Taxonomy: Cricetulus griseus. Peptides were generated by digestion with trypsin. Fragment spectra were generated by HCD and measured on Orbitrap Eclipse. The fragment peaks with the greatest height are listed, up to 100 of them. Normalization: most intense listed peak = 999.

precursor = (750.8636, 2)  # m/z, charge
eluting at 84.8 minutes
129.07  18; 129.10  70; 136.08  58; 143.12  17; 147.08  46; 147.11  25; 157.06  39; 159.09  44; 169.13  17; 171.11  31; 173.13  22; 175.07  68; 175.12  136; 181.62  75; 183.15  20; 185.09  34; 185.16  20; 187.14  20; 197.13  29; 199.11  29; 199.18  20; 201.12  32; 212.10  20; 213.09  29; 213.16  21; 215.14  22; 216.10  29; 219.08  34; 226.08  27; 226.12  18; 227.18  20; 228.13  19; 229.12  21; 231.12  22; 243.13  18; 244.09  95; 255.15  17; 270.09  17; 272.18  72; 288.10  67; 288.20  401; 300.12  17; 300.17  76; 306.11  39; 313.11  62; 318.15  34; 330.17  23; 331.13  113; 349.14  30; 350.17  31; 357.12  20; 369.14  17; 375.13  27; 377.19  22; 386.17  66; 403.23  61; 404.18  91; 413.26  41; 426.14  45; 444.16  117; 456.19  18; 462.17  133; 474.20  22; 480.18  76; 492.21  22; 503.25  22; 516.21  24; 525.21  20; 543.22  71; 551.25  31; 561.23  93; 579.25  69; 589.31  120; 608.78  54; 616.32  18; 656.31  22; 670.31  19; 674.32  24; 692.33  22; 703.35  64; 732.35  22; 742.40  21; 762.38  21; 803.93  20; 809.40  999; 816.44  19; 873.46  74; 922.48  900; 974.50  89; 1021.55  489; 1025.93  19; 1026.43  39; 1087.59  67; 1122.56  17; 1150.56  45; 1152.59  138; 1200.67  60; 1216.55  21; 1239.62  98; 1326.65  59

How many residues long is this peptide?
13 residues in total.

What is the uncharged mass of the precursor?
The calculation (m/z − 1.00728) × 2 returns 1499.713 Da.

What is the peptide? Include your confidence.
* SSSSMVLGYWDIR (confidence 99%)

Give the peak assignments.
175.12 is y1 | 288.20 is y2 | 403.23 is y3 | 589.31 is y4 | 809.40 is y6 | 922.48 is y7 | 1021.55 is y8 | 1152.59 is y9 | 1239.62 is y10 | 1326.65 is y11 | 175.07 is b2 | 349.14 is b4 | 480.18 is b5 | 579.25 is b6 | 692.33 is b7 | 157.06 is b2-H2O | 244.09 is b3-H2O | 331.13 is b4-H2O | 462.17 is b5-H2O | 561.23 is b6-H2O | 674.32 is b7-H2O | 147.08 is a2 | 551.25 is a6 | 143.12 is LG-CO internal | 171.11 is LG internal | 185.16 is VL-CO internal | 201.12 is DI-CO internal | 213.16 is VL internal | 219.08 is SM internal | 229.12 is DI internal | 231.12 is MV internal | 288.10 is SSM-H2O internal | 306.11 is SSM internal | 318.15 is SMV internal | 136.08 is imm. Y | 159.09 is imm. W